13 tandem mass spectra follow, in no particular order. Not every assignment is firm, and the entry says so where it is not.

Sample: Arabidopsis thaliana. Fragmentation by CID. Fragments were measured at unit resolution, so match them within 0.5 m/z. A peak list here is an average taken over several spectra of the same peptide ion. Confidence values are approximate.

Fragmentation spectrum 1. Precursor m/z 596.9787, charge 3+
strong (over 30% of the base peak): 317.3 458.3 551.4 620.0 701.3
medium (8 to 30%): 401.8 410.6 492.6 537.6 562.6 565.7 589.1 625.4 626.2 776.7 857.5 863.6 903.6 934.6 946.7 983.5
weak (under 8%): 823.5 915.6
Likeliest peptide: [iTRAQ8plex]-AGAGSATLSM[Oxidation]AYAAAR [about even, 60%]
Identified fragments: y3 = 317.3; y5 = 551.4; b11 2+ = 620.0; b12 2+ = 701.3; b8-H2O = 915.6; b8-H2O 2+ = 458.3

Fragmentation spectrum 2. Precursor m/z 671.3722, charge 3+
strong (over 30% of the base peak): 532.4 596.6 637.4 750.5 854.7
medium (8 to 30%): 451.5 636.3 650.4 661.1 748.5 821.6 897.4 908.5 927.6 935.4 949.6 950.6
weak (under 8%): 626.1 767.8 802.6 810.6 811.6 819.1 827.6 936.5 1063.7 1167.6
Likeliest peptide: [iTRAQ8plex]-ANSYSVHGAALGEK[iTRAQ8plex] [almost certain, 99%]
Explained intensity: 71%
Identified fragments: y1 = 451.5; y4 = 750.5; y5 = 821.6; y7 = 949.6; y13 2+ = 819.1; b5 = 827.6; b7 = 1063.7; b7 2+ = 532.4; b9 2+ = 596.6; y9-H2O = 1167.6; b6-H2O = 908.5; y3 or y10 2+ = 637.4; y7 iso1 = 950.6

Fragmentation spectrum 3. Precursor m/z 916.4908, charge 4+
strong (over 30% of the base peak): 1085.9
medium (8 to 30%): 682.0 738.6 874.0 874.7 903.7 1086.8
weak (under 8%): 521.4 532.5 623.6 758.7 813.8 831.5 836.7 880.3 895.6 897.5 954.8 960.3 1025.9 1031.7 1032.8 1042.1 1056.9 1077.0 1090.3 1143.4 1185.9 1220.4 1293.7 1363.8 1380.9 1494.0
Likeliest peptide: [iTRAQ8plex]-NLILSGEFDSLPEQAFYLVGNIDEATAK[iTRAQ8plex] [highly likely, 90%]
Explained intensity: 59%
Identified fragments: y3 = 623.6; y17 2+ = 1085.9; y19 2+ = 1185.9; b2 = 532.5; b4 = 758.7; b7 = 1031.7; b9 = 1293.7; b10 = 1380.9; b11 = 1494.0; b15 2+ = 960.3; b10-H2O 2+ = 682.0; a6 = 874.7; b7 iso1 = 1032.8

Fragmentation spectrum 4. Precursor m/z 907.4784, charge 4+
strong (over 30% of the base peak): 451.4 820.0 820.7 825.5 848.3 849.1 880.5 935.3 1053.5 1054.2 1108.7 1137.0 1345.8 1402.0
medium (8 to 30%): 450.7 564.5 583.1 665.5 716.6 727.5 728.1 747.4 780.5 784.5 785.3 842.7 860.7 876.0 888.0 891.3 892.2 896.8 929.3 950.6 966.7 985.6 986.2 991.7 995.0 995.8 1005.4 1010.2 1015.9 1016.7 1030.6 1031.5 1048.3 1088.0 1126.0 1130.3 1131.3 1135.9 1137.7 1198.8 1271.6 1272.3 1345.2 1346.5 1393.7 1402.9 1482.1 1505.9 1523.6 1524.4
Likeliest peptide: [iTRAQ8plex]-LSHVGPGVLSMANAGPNTN[Deamidated]GSQFFIC[Carbamidomethyl]TIK[iTRAQ8plex] [about even, 60%]; or [iTRAQ8plex]-LSHVGPGVLSMANAGPN[Deamidated]TNGSQFFIC[Carbamidomethyl]TIK[iTRAQ8plex] [less likely, 15%]; or [iTRAQ8plex]-LSHVGPGVLSMANAGPNTNGSQ[Deamidated]FFIC[Carbamidomethyl]TIK[iTRAQ8plex] [less likely, 15%]
Identified fragments for the leading candidate: y1 = 451.4; y2 = 564.5; y3 = 665.5; y4 = 825.5; y14 2+ = 966.7; y15 2+ = 995.0; y16 2+ = 1030.6; y17 2+ = 1088.0; b9 2+ = 583.1; b12 2+ = 727.5; b13 2+ = 784.5; b14 2+ = 820.0; b15 2+ = 848.3; b23 2+ = 1271.6; b24 2+ = 1345.2; b25 2+ = 1402.0; b26 2+ = 1482.1; b5-H2O = 780.5; b16-H2O 2+ = 888.0

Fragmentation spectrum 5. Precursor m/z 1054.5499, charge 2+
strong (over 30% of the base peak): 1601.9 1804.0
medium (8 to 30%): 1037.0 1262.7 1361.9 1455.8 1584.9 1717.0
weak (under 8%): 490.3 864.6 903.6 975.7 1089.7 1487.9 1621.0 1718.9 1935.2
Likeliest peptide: [iTRAQ8plex]-SDNQPGVLIQVYEGER [highly likely, 90%]
Explained intensity: 62%
Identified fragments: y4 = 490.3; y11 = 1262.7; y13 = 1487.9; y14 = 1601.9; y15 = 1717.0; b6 = 903.6; b11 = 1455.8; y8-H2O = 975.7; y9-NH3 = 1089.7; y14-NH3 = 1584.9

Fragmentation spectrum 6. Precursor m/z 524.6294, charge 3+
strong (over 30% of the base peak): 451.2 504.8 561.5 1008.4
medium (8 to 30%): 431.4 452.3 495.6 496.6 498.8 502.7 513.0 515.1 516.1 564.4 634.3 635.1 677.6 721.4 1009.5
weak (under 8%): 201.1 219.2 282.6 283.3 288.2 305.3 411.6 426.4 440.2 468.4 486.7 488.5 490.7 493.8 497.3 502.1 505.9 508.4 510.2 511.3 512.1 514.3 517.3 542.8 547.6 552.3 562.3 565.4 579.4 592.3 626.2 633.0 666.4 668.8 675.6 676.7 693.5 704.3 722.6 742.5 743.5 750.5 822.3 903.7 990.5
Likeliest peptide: [iTRAQ8plex]-SQ[Deamidated]AETGEIK[iTRAQ8plex] [almost certain, 99%]
Explained intensity: 57%
Identified fragments: y1 = 451.2; y2 = 564.4; y3 = 693.5; y4 = 750.5; y5 2+ = 426.4; y6 2+ = 490.7; b3 = 592.3; b4 = 721.4; b5 = 822.3; b7 = 1008.4; b7 2+ = 504.8; b8 2+ = 561.5; b6-H2O 2+ = 431.4; b7-H2O 2+ = 495.6; y1 iso1 = 452.3; y2 iso1 = 565.4; b4 iso1 = 722.6; b7 iso1 = 1009.5

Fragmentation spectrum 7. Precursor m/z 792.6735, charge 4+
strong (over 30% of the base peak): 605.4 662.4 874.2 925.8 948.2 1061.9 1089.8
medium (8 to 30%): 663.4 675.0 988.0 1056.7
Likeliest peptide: [iTRAQ8plex]-YSGISYADLFQLASATAIEEAGGPK[iTRAQ8plex] [about even, 60%]
Identified fragments: y3 = 605.4; y4 = 662.4; y15 2+ = 874.2; y18 2+ = 1061.9; b16-H2O 2+ = 988.0; y4 iso1 = 663.4

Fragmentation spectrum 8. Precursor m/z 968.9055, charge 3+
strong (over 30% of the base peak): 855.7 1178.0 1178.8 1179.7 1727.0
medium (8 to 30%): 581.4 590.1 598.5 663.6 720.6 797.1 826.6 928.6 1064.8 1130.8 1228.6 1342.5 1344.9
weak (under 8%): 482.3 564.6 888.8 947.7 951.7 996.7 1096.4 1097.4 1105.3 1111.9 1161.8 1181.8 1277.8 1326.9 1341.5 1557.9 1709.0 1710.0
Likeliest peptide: [iTRAQ8plex]-AIVNIISNPVNSTVPIAAEVFK[iTRAQ8plex] [about even, 45%]; or [iTRAQ8plex]-AIVNLISNPVNSTVPIAAEVFK[iTRAQ8plex] [about even, 45%]
Identified fragments for the leading candidate: y2 = 598.5; y4 = 826.6; y8 = 1178.8; y8 2+ = 590.1; y9 = 1277.8; y14 2+ = 888.8; b6 = 928.6; b10 2+ = 663.6; b11 2+ = 720.6; b14 = 1727.0; y2-NH3 = 581.4; y6-NH3 = 951.7; y7-NH3 = 1064.8; y8-NH3 = 1161.8; b8-H2O = 1111.9; b14-H2O = 1709.0; y8 iso1 = 1179.7

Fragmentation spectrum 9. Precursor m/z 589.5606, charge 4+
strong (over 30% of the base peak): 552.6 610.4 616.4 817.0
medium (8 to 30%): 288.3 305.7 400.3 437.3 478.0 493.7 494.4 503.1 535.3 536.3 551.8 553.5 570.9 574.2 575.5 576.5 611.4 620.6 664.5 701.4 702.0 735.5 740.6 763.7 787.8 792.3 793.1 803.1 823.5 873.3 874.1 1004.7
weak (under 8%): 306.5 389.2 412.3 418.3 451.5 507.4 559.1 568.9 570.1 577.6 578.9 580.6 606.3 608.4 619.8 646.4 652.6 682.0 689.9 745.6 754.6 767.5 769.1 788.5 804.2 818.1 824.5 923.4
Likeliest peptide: [iTRAQ8plex]-IYELMDAVDDYIPIPQR [highly likely, 90%]
Explained intensity: 27%
Identified fragments: y3 = 400.3; y5 = 610.4; y9 2+ = 559.1; y10 2+ = 608.4; y12 2+ = 701.4; b1 = 418.3; b8 2+ = 620.6; b10 2+ = 735.5; b11 2+ = 817.0; b12 2+ = 873.3; b4 or y14 2+ = 823.5; y5 iso1 = 611.4

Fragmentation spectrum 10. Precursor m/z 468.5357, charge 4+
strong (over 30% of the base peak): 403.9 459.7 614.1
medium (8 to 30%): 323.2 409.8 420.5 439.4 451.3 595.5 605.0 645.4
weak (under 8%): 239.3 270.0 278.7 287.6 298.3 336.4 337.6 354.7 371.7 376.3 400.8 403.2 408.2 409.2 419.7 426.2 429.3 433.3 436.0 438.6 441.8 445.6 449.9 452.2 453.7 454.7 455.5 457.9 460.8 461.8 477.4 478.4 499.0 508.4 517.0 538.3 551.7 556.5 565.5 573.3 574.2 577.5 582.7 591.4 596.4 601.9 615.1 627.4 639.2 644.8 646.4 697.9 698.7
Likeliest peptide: [iTRAQ8plex]-ATPAPPVGPALGSK[iTRAQ8plex] [almost certain, 99%]
Explained intensity: 32%
Identified fragments: y1 = 451.3; y3 = 595.5; y10 2+ = 614.1; b2 = 477.4; b4 = 645.4; b4 2+ = 323.2; b6 2+ = 420.5; y10-H2O 2+ = 605.0; b4-H2O = 627.4; y1 iso1 = 452.2; b2 iso1 = 478.4; y3 iso1 = 596.4; b4 iso1 = 646.4

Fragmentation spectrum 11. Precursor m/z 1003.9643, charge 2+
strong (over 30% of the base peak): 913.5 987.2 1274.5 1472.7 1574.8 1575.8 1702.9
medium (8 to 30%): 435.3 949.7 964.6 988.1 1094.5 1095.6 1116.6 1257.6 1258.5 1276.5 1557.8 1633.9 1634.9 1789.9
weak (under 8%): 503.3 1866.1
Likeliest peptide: [iTRAQ8plex]-ELVSC[Carbamidomethyl]SNC[Carbamidomethyl]TDYQAR [about even, 60%]
Identified fragments: y7 = 913.5; y10 = 1274.5; b7 = 1094.5; b11 = 1633.9; y10-NH3 = 1257.6; b7 iso1 = 1095.6; b11 iso1 = 1634.9

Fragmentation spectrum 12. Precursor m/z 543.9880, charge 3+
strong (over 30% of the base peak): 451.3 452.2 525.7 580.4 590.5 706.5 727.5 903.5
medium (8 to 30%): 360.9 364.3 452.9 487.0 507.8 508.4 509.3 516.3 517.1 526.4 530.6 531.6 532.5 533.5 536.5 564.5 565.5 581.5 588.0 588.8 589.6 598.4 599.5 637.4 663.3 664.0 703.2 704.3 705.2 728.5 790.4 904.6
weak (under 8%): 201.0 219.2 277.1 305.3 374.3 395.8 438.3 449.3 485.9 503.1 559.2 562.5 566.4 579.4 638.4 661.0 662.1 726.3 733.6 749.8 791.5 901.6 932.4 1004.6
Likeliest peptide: [iTRAQ8plex]-SPLMGIFEK[iTRAQ8plex] [more likely than not, 80%]; or [iTRAQ8plex]-SPLMGLFEK[iTRAQ8plex] [less likely, 20%]
Identified fragments for the leading candidate: y1 = 451.3; y2 = 580.4; y3 = 727.5; y5 2+ = 449.3; b5 = 790.4; b5 2+ = 395.8; b6 = 903.5; b7 2+ = 525.7; b8 2+ = 590.5; y3 2+ or a1 = 364.3; y2 iso1 = 581.5; y3 iso1 = 728.5; b5 iso1 = 791.5; b6 iso1 = 904.6

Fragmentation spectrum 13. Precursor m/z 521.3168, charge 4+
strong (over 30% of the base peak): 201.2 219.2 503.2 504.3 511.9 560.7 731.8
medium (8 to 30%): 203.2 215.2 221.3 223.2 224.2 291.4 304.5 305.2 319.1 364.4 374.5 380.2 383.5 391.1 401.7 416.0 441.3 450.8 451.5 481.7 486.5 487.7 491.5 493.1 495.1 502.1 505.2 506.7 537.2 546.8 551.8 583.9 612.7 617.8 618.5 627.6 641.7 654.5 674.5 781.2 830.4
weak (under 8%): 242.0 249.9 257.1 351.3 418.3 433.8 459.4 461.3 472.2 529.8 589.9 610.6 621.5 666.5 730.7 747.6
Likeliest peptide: [iTRAQ8plex]-TVLIM[Oxidation]ELINNVAK[iTRAQ8plex] [highly likely, 90%]
Explained intensity: 23%
Identified fragments: y1 = 451.5; y3 = 621.5; b3 = 618.5; b6 2+ = 504.3; b7 2+ = 560.7; b8 2+ = 617.8; b9 2+ = 674.5; b10 2+ or b4 = 731.8